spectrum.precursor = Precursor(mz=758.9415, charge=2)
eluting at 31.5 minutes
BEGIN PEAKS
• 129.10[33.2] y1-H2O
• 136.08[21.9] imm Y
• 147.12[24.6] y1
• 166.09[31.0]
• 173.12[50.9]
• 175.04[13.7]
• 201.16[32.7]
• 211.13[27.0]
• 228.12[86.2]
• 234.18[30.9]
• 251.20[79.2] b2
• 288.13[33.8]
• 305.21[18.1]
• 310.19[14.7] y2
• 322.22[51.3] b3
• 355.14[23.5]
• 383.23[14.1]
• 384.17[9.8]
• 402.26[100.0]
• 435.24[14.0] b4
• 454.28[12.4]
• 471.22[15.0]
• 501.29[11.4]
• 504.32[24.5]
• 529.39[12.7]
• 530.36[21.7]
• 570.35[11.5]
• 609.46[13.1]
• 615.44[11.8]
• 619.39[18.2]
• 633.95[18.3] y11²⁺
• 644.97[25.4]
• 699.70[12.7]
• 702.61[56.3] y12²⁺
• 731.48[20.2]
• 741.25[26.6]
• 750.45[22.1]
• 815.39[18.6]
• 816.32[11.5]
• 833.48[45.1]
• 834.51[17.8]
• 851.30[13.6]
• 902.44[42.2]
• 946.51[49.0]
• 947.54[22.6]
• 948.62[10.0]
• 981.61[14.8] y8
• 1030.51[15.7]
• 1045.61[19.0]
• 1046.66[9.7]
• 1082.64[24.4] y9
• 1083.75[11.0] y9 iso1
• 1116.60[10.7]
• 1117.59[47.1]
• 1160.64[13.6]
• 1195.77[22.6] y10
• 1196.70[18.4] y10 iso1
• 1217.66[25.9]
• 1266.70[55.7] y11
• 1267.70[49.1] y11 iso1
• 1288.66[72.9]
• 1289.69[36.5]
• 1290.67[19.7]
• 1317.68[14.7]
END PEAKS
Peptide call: IHALTSLKETLYK, 99%
Formula: C70H117N17O20; Calculated monoisotopic mass: 1515.8661 Da; Mass error: +1.6 ppm; Intensity explained: 29%; Bonds covered: 7 of 12; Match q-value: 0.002; Species: Homo sapiens; Measured neutral mass: 1515.868 Da; Order not fixed by the main ion series: S6-L11

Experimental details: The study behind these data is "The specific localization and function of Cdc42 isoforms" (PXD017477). Origin (species): Homo sapiens. Recorded for this sample: strain: HEK; material: cell lysate; extract: GFP-Trap immunoprecipitation, on-bead trypsin/LysC digest; time: 2 days after transfection. The peptides come from proteins digested with trypsin. The peptide ions were fragmented by HCD; the mass spectrometer was Orbitrap Fusion. Fragment tolerance: 0.5 m/z.